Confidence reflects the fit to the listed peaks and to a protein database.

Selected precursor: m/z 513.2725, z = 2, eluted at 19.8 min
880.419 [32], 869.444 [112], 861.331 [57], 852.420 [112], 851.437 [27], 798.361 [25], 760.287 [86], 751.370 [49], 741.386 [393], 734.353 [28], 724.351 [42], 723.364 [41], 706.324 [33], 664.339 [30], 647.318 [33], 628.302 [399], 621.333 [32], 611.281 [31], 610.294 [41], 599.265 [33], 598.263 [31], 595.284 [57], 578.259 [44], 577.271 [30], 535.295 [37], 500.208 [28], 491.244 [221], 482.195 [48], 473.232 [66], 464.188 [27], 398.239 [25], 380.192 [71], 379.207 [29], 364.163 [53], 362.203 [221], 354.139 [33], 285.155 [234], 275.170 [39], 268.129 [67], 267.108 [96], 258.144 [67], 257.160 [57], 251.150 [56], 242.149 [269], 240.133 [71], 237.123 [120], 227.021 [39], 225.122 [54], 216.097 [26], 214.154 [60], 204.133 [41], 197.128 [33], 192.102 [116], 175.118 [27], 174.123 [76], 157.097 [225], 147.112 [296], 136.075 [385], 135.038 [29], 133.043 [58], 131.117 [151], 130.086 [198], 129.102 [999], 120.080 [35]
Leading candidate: [Carbamyl]-LQLHESQK
Est. probability: 0.85
Close rivals: other (prob. 0.15)
Modifications: carbamylation on the N-terminus
Chemical formula: C43H72N14O15
Monoisotopic mass: 1024.5302 Da
Precursor error: +0.3 ppm
Share of listed intensity explained: 73%
Cleavages seen: 7 of 7
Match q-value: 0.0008
Protein: Src substrate cortactin (CTTN, Q14247)
Location: 256-263
Neutral mass: 1024.530 Da
Matched peaks:
880.419 [32] none, 869.444 [112] y7+, 861.331 [57] none, 852.420 [112] y7-NH3+, 851.437 [27] y7-H2O+, 798.361 [25] none, 760.287 [86] none, 751.370 [49] b6+, 741.386 [393] y6+, 734.353 [28] none, 724.351 [42] none, 723.364 [41] none, 706.324 [33] none, 664.339 [30] b5+, 647.318 [33] b5-NH3+, 628.302 [399] y5+, 621.333 [32] none, 611.281 [31] y5-NH3+, 610.294 [41] y5-H2O+, 599.265 [33] none, 598.263 [31] none, 595.284 [57] none, 578.259 [44] none, 577.271 [30] none, 535.295 [37] b4+, 500.208 [28] none, 491.244 [221] y4+, 482.195 [48] int HESQ, 473.232 [66] y4-H2O+, 464.188 [27] none, 398.239 [25] b3+, 380.192 [71] int LHE, 379.207 [29] int QLH, 364.163 [53] none, 362.203 [221] y3+, 354.139 [33] int HES, 285.155 [234] b2+, 275.170 [39] y2+, 268.129 [67] b2-NH3+, 267.108 [96] int HE, 258.144 [67] y2-NH3+, 257.160 [57] a2+, 251.150 [56] int LH, 242.149 [269] int QL, 240.133 [71] none, 237.123 [120] y4-H2O++, 227.021 [39] none, 225.122 [54] none, 216.097 [26] int SQ, 214.154 [60] int QL-CO, 204.133 [41] none, 197.128 [33] none, 192.102 [116] none, 175.118 [27] none, 174.123 [76] none, 157.097 [225] b1+, 147.112 [296] y1+, 136.075 [385] none, 135.038 [29] none, 133.043 [58] none, 131.117 [151] none, 130.086 [198] y1-NH3+, 129.102 [999] a1+, 120.080 [35] none

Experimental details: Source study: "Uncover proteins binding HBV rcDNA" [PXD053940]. The sample derives from Homo sapiens. Conditions of this sample: strain: HepG2-NTCP-K7; material: cell extract; time: 5 min; extract: streptavidin bead pull-down, urea elution. The peptides come from proteins digested with trypsin. The spectra come from Orbitrap Exploris 480, and fragmentation was by HCD.